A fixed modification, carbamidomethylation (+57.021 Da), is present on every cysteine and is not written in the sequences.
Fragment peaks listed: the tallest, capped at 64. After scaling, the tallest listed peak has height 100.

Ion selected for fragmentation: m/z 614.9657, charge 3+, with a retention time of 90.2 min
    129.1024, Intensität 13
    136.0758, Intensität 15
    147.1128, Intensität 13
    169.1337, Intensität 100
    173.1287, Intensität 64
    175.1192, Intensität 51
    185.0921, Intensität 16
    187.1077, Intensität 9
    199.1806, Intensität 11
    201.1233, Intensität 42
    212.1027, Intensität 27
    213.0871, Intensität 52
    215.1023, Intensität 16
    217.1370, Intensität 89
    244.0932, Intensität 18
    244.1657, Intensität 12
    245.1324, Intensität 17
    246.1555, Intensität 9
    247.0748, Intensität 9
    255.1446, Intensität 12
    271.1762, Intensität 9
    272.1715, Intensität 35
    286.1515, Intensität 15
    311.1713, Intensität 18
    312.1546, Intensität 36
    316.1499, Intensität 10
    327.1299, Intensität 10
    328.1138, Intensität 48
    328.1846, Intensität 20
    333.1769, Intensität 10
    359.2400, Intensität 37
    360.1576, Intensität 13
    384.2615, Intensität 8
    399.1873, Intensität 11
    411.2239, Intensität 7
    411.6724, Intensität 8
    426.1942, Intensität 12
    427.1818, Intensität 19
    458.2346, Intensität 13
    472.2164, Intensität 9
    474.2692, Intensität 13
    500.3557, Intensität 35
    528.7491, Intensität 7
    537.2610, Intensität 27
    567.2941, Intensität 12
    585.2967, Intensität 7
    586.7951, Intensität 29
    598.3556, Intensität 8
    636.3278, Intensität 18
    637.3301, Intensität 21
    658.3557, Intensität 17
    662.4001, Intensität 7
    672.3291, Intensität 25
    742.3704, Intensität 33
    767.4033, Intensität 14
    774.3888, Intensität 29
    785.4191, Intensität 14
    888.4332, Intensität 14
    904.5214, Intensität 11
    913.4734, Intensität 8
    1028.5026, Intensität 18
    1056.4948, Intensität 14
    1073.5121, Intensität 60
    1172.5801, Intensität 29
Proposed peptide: IMDPN[Deamidated]VVGQNHYDIAR (98%)
Modifications: deamidation on N5
Monoisotopic mass: 1841.8730 Da
Precursor error: +1.2 ppm
Intensity explained: 45%
Bond coverage: 12 of 15
From protein: ATP synthase subunit beta, mitochondrial (atp-2, P46561)
Position in protein: 416-431
Protein's organism: Caenorhabditis elegans
Order not fixed by the main ion series: I1-M2, P4-N5, G8-Q9
What each peak is:
136.0758 → imm. Y
175.1192 → y1
217.1370 → a2
245.1324 → b2
246.1555 → y2
312.1546 → PN[Deamidated]V internal
328.1138 → DPN[Deamidated] internal
359.2400 → y3
360.1576 → b3
411.2239 → PN[Deamidated]VV internal
427.1818 → DPN[Deamidated]V internal
474.2692 → y4
528.7491 → y9-NH3++
537.2610 → y9++
586.7951 → y10++
636.3278 → y11++
637.3301 → y5
742.3704 → y13++
774.3888 → y6
888.4332 → y7
1056.4948 → y9-NH3
1073.5121 → y9
1172.5801 → y10

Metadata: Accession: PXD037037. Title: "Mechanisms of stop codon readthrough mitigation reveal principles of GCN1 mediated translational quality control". Species in the dataset: Caenorhabditis elegans and Homo sapiens. Proteins were proteolysed with trypsin. The instrument in this experiment was Q Exactive HF; ions were fragmented by HCD.